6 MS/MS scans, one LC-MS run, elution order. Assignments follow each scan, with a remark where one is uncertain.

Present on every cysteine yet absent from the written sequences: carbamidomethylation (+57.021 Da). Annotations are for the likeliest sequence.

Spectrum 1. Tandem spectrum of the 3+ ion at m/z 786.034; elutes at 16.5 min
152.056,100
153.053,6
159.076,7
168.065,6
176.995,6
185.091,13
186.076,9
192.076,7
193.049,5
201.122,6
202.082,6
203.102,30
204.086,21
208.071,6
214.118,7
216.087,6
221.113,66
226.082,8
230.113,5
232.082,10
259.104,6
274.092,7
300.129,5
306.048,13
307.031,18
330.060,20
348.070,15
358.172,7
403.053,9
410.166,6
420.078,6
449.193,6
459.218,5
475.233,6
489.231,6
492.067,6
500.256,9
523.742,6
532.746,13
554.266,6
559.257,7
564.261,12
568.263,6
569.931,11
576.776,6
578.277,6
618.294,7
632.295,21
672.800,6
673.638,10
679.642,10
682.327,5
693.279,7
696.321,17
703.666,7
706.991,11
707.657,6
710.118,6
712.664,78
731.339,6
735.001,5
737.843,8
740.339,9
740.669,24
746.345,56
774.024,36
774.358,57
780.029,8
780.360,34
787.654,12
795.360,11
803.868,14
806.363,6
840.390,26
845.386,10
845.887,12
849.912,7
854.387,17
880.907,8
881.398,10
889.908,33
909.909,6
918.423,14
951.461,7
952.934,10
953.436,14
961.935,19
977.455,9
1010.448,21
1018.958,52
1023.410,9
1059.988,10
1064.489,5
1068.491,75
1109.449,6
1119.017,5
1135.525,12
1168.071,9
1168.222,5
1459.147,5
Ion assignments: nothing assigned
Top candidate: not identified

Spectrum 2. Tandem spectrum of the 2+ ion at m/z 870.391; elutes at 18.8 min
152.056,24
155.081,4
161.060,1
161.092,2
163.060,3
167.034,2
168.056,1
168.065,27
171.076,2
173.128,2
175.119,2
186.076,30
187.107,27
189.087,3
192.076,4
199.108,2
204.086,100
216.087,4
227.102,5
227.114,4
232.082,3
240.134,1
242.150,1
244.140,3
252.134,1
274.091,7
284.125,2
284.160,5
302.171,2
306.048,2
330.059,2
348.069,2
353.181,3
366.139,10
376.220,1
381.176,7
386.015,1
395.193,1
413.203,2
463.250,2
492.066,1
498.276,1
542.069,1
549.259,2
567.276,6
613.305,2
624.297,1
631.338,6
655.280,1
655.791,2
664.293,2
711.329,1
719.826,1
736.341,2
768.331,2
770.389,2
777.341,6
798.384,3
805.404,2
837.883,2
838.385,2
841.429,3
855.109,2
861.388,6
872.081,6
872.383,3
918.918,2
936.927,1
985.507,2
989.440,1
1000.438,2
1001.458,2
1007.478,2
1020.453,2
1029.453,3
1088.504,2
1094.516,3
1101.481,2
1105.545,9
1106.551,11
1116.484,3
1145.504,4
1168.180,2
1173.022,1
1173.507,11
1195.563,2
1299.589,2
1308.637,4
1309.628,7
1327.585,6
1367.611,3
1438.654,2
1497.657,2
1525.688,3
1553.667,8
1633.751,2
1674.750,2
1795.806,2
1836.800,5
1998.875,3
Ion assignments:
mz,ion
187.107,y2+
227.114,b2-NH3+
244.140,b2+
252.134,int PGP
284.125,int GPE
381.176,int PGPE
395.193,y4-H2O+
413.203,y4+
567.276,y6+
613.305,b6+
624.297,y7+
664.293,b15++
711.329,y8+
768.331,b17-H2O++
770.389,a9+
777.341,b17++
798.384,b9+
861.388,precursor-H2O++
1001.458,a11+
1029.453,b11+
1116.484,b12+
1145.504,a13+
1173.507,b13+
1299.589,a15+
1327.585,b15+
1525.688,a17+
1553.667,b17+
Top candidate: SRPNASGGAACSGPGPEPA
Confidence in the match: 0.90
PTMs: only the fixed ones; Calculated mass: 1738.7693 Da; Stretches of unproven order: S1-R2, P3-S6, G7-A9, A10-C11, P14-G15, P16-E17, P18-A19

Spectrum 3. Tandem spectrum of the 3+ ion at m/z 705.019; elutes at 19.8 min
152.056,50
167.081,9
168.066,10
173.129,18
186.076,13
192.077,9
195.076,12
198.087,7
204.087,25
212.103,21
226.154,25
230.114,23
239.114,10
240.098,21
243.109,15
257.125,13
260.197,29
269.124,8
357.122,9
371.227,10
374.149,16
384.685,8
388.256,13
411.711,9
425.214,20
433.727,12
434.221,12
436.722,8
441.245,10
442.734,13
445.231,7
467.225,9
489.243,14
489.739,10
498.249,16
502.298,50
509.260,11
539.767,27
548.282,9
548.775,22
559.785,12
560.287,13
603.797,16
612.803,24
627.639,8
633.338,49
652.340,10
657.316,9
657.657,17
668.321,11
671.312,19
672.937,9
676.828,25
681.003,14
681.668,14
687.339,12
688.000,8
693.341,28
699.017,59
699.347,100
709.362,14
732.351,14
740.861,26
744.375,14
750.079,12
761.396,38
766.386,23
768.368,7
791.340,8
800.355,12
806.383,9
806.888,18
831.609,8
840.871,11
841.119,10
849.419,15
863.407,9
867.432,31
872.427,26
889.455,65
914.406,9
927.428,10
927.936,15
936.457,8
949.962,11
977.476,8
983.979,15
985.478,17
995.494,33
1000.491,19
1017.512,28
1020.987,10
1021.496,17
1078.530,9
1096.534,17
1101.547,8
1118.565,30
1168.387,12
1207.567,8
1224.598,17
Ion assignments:
mz,ion
212.103,int GGP
226.154,b2+
230.114,int TQ
243.109,int NQ
257.125,int QQ
260.197,y2+
269.124,int GGPG
371.227,y3-NH3+
374.149,int QMN
388.256,y3+
425.214,b11-H2O++
434.221,b11++
436.722,y7-NH3++
441.245,b5+
445.231,y7++
467.225,int PTGGPG
489.243,b12-H2O++
489.739,b12-NH3++
498.249,b12++
502.298,y4+
509.260,y8++
539.767,b13-H2O++
548.775,b13++
559.785,y9++
560.287,y9++ isotope
603.797,b14-H2O++
612.803,b14++
633.338,y5+
652.340,b8+
668.321,b15-NH3++
676.828,b15++
699.017,precursor-H2O+++
699.347,precursor-NH3+++
709.362,b9+
732.351,b16-NH3++
740.861,b16++
744.375,y6-NH3+
761.396,y6+
766.386,b10+
806.383,b17++
849.419,b11-H2O+
863.407,b18++
867.432,b11+
872.427,y7-NH3+
889.455,y7+
927.428,b19++
927.936,b19++ isotope
977.476,b12-H2O+
983.979,b20++
995.494,b12+
1000.491,y8-NH3+
1017.512,y8+
1078.530,b13-H2O+
1096.534,b13+
1101.547,y9-NH3+
1118.565,y9+
1207.567,b14-NH3+
1224.598,b14+
Top candidate: KPTGGPGGGGTQTQQQMNQLK
Confidence in the match: 0.99
PTMs: none; Calculated mass: 2112.0382 Da; Stretches of unproven order: K1-P2, T3-G5, P6-G8

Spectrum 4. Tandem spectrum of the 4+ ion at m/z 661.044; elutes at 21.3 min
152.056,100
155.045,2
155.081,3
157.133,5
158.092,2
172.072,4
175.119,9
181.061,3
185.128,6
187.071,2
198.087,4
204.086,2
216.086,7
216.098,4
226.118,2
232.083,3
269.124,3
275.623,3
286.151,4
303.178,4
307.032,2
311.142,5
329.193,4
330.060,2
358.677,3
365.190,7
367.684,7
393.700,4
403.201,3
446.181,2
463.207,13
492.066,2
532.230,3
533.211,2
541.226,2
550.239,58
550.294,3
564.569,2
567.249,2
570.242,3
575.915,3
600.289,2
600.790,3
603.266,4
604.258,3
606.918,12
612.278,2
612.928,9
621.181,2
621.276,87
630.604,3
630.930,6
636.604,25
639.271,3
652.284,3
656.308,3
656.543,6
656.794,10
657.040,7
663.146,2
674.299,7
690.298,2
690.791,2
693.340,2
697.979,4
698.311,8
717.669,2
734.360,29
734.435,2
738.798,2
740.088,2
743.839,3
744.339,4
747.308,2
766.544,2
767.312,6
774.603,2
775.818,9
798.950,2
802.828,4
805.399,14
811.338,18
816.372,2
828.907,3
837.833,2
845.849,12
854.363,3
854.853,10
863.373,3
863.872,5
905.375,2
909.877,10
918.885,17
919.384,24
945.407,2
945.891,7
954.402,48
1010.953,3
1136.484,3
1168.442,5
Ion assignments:
mz,ion
155.045,b2-NH3+
157.133,int AL-CO
158.092,y1-NH3+
172.072,b2+
175.119,y1+
185.128,int AL
198.087,int SQ-H2O
216.098,int SQ
275.623,y4++
286.151,y2-NH3+
303.178,y2+
311.142,y5++
358.677,y6-H2O++
367.684,y6++
403.201,y7++
446.181,y3-NH3+
463.207,y3+
532.230,y4-H2O+
533.211,y4-NH3+
541.226,b15+++
550.239,y4+
567.249,b6-NH3+
570.242,b16+++
603.266,y5-H2O+
612.928,b17+++
621.276,y5+
636.604,b18+++
656.543,precursor-H2O++++
656.794,precursor-H2O++++ isotope
657.040,precursor-H2O++++ 2nd isotope
674.299,b19+++
697.979,b20+++
698.311,b20+++ isotope
734.360,y6+
738.798,b13-NH3++
744.339,y14-H2O++
747.308,b13++
767.312,b14-NH3++
775.818,b14++
802.828,b15-NH3++
805.399,y7+
811.338,b15++
845.849,b16-H2O++
854.853,b16++
909.877,b17-H2O++
918.885,b17++
919.384,b17++ isotope
945.407,b18-H2O++
945.891,b18-NH3++
954.402,b18++
1010.953,b19++
1136.484,b10+
Top candidate: GNNGQIHYDHQNDGASQALASCQR
Confidence in the match: 0.99
PTMs: only the fixed ones; Calculated mass: 2640.1484 Da; Stretches of unproven order: G1-N2, N3-H10, Q11-D13

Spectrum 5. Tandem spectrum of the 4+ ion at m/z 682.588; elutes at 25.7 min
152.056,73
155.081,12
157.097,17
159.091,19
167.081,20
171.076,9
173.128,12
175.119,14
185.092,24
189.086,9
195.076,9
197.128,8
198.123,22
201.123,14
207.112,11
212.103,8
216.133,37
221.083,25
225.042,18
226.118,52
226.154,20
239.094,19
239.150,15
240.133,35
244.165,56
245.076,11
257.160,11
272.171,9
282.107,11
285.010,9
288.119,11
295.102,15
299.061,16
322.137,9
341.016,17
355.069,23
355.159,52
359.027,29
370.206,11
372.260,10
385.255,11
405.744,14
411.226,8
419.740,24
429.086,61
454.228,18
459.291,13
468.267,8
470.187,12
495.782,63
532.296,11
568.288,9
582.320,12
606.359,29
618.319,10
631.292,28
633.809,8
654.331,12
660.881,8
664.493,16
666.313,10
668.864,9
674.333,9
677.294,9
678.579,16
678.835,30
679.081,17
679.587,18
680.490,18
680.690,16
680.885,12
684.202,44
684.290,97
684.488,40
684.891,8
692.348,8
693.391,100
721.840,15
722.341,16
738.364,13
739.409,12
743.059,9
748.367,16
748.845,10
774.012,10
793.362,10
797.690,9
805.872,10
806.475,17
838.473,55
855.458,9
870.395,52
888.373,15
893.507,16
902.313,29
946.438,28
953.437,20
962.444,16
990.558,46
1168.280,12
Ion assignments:
mz,ion
226.154,y2-H2O+
239.150,b2-H2O+
240.133,b2-NH3+
244.165,y2+
257.160,b2+
322.137,int SFS
355.159,int PQE
370.206,b6++
372.260,y3+
385.255,b3+
411.226,b7-NH3++
419.740,b7++
454.228,int PQEV
459.291,y4+
468.267,b8++
495.782,y9++
532.296,b9++
606.359,y5+
693.391,y6+
739.409,b6+
806.475,y7+
838.473,b7+
893.507,y8+
990.558,y9+
Top candidate: KQKPQEVPQEN(-nh3)GM(ox)EDPSISFSKPK
Confidence in the match: 0.65
Runners-up: KQKPQEVPQ(-nh3)ENGM(ox)EDPSISFSKPK (confidence 0.05); another sequence or form (confidence 0.30)
Too few site-determining ions to place the modification firmly.

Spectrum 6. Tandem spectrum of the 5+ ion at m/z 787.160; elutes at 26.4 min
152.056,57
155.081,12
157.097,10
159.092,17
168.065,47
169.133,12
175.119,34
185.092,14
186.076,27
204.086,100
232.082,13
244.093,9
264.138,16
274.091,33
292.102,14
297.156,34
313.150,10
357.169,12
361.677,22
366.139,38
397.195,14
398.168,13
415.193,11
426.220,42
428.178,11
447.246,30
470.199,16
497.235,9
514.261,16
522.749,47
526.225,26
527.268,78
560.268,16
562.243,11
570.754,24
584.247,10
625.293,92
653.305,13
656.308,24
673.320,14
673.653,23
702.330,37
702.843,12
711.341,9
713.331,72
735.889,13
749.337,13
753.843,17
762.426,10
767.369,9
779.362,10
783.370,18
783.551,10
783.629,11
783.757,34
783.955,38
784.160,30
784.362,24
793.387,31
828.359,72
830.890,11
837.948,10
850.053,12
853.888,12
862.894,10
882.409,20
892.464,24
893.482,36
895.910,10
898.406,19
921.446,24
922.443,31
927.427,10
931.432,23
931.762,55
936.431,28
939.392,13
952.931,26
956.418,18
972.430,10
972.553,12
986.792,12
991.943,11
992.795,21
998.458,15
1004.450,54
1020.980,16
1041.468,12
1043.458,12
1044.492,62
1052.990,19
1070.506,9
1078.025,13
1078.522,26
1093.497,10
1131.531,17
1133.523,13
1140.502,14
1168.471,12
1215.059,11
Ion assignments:
mz,ion
159.092,W immonium
169.133,a2+
175.119,y1+
244.093,int GGE
264.138,y5++
297.156,int QPA
313.150,int PSQ
357.169,y7++
398.168,int QPN(deam)G
426.220,y4+
428.178,int PSQD
470.199,y9-NH3++
497.235,b6+
526.225,int PGGGEQ
527.268,y5+
562.243,y11-NH3++
570.754,y11++
584.247,int PN(deam)GWQ
625.293,b7+
656.308,y6+
713.331,y7+
783.757,precursor-NH3^5
783.955,precursor-NH3^5 isotope
784.160,precursor-NH3^5 2nd isotope
784.362,precursor-NH3^5 3rd isotope
793.387,b9+
828.359,y8+
882.409,b26+++
921.446,b10+
931.432,b27+++
931.762,b27+++ isotope
939.392,y9-NH3+
956.418,y9+
992.795,b29+++
1004.450,y28+++
1020.980,y20++
1043.458,y10+
1133.523,b12+
1140.502,y11+
Top candidate: VPGGGEQPAQPN(deam)GWQYHSPSRPGSTAFPSQDGETGGHR
Confidence in the match: 0.85
Runners-up: another sequence or form (confidence 0.15)
PTMs: deamidation on N12; Calculated mass: 3930.7695 Da; Stretches of unproven order: V1-E6, P8-A9, P11-N12, G13-S18, P19-A26, G35-H37

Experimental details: Enzymatic digestion was performed using trypsin. Ions fragmented via HCD.